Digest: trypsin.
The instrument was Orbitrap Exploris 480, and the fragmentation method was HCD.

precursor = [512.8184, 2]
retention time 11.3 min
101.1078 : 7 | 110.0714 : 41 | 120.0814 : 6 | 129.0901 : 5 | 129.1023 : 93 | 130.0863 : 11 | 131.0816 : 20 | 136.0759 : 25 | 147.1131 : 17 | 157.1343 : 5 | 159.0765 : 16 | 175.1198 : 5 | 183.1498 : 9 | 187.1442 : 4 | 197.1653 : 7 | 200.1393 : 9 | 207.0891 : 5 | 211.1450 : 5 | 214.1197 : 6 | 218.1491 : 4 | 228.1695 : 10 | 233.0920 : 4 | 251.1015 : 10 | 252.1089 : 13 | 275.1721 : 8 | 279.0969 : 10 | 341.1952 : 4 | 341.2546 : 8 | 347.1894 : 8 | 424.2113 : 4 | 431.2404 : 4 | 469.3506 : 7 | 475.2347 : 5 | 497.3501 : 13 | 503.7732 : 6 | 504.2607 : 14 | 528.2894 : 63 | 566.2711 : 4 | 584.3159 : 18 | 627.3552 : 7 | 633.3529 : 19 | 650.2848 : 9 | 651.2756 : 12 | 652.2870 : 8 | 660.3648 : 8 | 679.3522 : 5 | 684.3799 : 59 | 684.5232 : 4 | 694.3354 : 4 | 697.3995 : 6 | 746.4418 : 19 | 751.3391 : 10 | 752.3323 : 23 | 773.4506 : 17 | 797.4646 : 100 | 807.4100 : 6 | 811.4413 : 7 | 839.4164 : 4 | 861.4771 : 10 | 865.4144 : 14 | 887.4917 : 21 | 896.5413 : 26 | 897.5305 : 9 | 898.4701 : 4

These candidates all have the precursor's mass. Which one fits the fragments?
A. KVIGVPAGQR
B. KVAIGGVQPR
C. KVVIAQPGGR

The answer is A. Tally of matched b and y ions: 10 for A, 4 for B and 4 for C.

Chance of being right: 99%
Peak annotations:
mz,ion
101.1078,a1
175.1198,y1
211.1450,b2-17
228.1695,b2
341.2546,b3
431.2404,y4
469.3506,a5
497.3501,b5
528.2894,y5
627.3552,y6
684.3799,y7
797.4646,y8
896.5413,y9
Looks chimeric with: HNLSNLAGAK (2+), giving y1 147.1131, y2 218.1491, b2 252.1089, y3 275.1721, b5 566.2711, y7 660.3648, b6 679.3522, y8 773.4506, b8 807.4100, y9 887.4917